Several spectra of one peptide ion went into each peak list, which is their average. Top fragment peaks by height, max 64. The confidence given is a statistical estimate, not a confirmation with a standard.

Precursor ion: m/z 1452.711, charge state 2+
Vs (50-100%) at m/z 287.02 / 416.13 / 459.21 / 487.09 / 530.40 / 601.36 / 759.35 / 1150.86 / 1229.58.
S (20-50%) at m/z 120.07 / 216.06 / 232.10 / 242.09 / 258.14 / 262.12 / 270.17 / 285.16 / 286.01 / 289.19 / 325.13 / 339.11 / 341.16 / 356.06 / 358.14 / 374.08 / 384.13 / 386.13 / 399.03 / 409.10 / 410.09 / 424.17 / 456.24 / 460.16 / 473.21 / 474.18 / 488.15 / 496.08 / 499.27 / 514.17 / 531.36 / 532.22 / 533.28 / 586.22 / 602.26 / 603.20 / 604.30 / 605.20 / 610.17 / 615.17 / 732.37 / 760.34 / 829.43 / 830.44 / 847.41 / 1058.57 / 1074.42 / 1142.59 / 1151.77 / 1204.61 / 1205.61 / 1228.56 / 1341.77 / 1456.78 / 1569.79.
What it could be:
1) SGAAVSMPGMMDTVLN(+0.98)LGLNDEVAAGLAAK	0.95
Modifications: deamidation on N16
Calculated monoisotopic mass: 2903.4079 Da
Bonds covered: 16 of 29
Protein's organism: Zea mays
Residues the ladder does not order: S1-A3, P8-G9, M10-V14, G18-L19, N20-D21, E22-V23, G26-L27, A28-K30
Fragment ions:
289.19	y3
459.21	y5
530.40	y6
601.36	y7
829.43	y9
1058.57	y11
1228.56	y13
1341.77	y14
1456.78	y15
1569.79	y16
1074.42	y21++
216.06	b3
287.02	b4
386.13	b5
473.21	b6
604.30	b7
586.22	b7-H2O
358.14	a5
531.36	y6 iso1
602.26	y7 iso1
830.44	y9 iso1

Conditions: The sample was obtained from Zea mays. How were the ions fragmented? By HCD. Fragment masses are of low resolution, good to about 0.5 m/z.